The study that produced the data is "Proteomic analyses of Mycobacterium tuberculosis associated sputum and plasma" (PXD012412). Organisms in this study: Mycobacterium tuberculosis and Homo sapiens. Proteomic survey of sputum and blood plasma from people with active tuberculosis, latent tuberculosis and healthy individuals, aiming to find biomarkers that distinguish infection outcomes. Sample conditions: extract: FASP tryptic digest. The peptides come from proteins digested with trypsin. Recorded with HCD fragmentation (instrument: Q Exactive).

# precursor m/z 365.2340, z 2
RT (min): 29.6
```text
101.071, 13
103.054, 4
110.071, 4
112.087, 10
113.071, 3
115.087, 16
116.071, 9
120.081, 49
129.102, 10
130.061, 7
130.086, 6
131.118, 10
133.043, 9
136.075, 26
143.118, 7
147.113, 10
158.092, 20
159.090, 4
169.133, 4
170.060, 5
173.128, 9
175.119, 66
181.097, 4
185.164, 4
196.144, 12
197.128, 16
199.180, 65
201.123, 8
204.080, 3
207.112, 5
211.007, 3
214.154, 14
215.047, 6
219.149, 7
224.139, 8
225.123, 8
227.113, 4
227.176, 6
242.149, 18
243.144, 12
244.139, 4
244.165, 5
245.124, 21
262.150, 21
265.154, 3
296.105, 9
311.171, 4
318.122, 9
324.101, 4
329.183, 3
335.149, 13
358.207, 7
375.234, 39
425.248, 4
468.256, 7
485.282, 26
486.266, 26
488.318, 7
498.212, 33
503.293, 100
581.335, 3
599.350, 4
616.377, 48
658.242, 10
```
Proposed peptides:
- LGALLSR	moderate, 65%
- LAGLLSR	very weak, 35%
More than one peptide fits the precursor and some of the fragments.
What each peak is, assuming the first: {"immonium R-NH3": 112.087, "a2": 143.118, "y1-NH3": 158.092, "y1": 175.119, "a3": 214.154, "b3-H2O": 224.139, "b3": 242.149, "y2-H2O": 244.139, "y2-NH3": 245.124, "y2": 262.150, "y3-NH3": 358.207, "y3": 375.234, "y4": 488.318, "y6-NH3": 599.350, "y6": 616.377}